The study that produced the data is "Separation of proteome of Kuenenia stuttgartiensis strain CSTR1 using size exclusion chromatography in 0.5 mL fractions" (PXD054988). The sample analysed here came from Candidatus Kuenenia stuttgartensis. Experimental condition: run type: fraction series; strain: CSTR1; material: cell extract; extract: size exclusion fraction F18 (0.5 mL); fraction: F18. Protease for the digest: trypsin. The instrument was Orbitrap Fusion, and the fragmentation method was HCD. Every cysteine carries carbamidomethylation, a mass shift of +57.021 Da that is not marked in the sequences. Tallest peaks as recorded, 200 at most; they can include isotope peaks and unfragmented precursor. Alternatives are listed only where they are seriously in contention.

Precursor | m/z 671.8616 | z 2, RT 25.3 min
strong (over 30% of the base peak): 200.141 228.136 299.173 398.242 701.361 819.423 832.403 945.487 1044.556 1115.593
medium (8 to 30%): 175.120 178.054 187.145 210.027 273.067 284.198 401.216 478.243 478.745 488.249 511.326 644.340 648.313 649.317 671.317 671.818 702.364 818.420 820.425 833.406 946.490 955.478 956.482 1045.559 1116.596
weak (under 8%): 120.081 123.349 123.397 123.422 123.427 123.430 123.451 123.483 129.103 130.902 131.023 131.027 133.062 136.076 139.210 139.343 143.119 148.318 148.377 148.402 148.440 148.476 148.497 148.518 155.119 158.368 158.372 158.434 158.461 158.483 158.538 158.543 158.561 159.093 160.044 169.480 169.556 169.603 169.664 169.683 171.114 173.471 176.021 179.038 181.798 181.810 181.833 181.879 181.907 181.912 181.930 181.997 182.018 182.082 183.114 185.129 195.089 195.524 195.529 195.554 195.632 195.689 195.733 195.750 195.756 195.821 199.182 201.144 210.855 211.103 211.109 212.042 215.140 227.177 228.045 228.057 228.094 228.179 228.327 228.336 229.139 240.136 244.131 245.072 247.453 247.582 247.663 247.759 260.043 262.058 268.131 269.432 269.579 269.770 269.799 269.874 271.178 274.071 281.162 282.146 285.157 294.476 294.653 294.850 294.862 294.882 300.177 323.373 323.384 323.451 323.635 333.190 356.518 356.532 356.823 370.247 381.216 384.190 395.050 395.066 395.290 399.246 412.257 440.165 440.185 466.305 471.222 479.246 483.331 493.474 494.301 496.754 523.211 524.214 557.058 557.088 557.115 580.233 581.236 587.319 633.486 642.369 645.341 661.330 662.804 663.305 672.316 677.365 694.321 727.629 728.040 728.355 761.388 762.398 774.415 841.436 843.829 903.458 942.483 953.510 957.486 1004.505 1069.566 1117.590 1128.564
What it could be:
1) NIAVLMGGVSPER | 0.99
Calculated monoisotopic mass: 1341.7075 Da; Share of listed intensity explained: 55%; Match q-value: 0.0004; Order not fixed by the main ion series: N1-I2, P11-E12
Ions assigned: y1 (175.120), y3 (401.216), y4 (488.249), y5 (587.319), y6 (644.340), y7 (701.361), y8 (832.403), y9 (945.487), y10 (1044.556), y11 (1115.593), b2 (228.136), b3 (299.173), b4 (398.242), b5 (511.326), b6 (642.369), y3-NH3 (384.190), y4-NH3 (471.222), b2-NH3 (211.109), b3-H2O (281.162), b3-NH3 (282.146), b4-NH3 (381.216), b5-NH3 (494.301), a2 (200.141), a3 (271.178), a4 (370.247), a5 (483.331), int(AV-CO) (143.119), int(AV) (171.114), int(IA) (185.129), int(GVS) (244.131), int(IAV) (284.198), a2 isotope (201.144), b3 isotope (300.177), b4 isotope (399.246), y6 isotope (645.341), y7 isotope (702.364), y8 isotope (833.406), y9 isotope (946.490), y10 isotope (1045.559), y11 isotope (1116.596)
Likely co-fragmented peptide: LLLTEIEAGQTR [z=2] - b2 (227.177), y6 (661.330), y7 (774.415), y8 (903.458), y9 (1004.505), y10 (1117.590)